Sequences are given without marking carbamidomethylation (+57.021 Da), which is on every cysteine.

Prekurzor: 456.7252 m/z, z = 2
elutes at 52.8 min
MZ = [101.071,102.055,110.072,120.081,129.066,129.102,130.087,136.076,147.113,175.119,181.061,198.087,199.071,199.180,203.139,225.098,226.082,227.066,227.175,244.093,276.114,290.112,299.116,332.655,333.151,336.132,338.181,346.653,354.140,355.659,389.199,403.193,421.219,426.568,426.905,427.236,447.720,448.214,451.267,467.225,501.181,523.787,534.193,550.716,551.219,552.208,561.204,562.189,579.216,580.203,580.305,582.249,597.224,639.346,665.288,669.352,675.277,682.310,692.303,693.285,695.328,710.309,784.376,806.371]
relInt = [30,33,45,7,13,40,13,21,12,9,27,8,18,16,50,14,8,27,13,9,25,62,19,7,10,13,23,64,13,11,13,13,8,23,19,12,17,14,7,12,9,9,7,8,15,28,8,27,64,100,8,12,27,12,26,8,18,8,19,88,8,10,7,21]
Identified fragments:
203.139 → y2 +LA
669.352 → y6
784.376 → y7 +D
244.093 → b2 +QD
597.224 → b5 +ESH
299.116 → b5 2+
710.309 → b6 +L
355.659 → b6 2+
226.082 → b2-H2O
227.066 → b2-NH3
579.216 → b5-H2O
580.203 → b5-NH3
290.112 → b5-H2O 2+
692.303 → b6-H2O
693.285 → b6-NH3
346.653 → b6-H2O 2+
806.371 → b7-NH3
403.193 → b7-H2O 2+
101.071 → a1
682.310 → a6
447.720 → prec-H2O 2+
448.214 → prec-NH3 2+
199.180 → LL-CO internal
225.098 → SH internal
227.175 → LL internal
336.132 → ESH-H2O internal
338.181 → SHL internal
354.140 → ESH internal
451.267 → SHLL internal
467.225 → ESHL internal
102.055 → imm E
110.072 → imm H
Interpretation: QDESHLLA
Confidence: 0.90
Also possible: none
Molecular formula: C38H61N11O15 | Explained intensity: 64% | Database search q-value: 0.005 | Observed mass: 911.436 Da | Peptide ends: one end was not made by the enzyme

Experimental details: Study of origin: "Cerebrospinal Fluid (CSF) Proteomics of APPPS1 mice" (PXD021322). The specimen is from Mus musculus. The sample: material: cerebrospinal fluid; time: adult. Digestion enzyme: trypsin. Fragmentation was carried out by HCD, with Q Exactive as the instrument.